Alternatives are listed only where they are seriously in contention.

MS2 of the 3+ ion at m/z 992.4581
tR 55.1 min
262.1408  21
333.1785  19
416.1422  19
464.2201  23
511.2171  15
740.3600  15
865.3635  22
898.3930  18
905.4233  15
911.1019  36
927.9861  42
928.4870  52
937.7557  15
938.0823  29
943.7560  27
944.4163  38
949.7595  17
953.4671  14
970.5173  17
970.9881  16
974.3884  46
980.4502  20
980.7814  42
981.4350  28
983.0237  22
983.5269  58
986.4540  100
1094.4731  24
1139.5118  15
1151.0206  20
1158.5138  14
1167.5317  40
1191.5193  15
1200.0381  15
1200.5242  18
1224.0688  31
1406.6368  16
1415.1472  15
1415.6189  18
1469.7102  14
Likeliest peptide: EDGNILGHKLEYNYNSHNVYIMADK with a potassium ion in place of a proton (+37.956 Da) (unlocalised), 0.40; or other, 0.60
Fragment matches:
- precursor-H2O+++, 986.4540
- y19++, 1167.5317
- y23+++, 911.1019
- y20++, 1224.0688
- y4, 464.2201
- y2, 262.1408
- y3, 333.1785
- b4, 416.1422
- y6, 740.3600
- b5-H2O, 511.2171
- b20++, 1200.0381
- b24++, 1415.1472
- b20-NH3++, 1191.5193
- y19-H2O++, 1158.5138
- y8, 953.4671

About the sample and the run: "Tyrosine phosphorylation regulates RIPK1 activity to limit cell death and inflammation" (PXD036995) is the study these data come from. Taxonomy: Homo sapiens. Proteolytic enzyme: trypsin. Instrument: Orbitrap Fusion (fragmentation by HCD).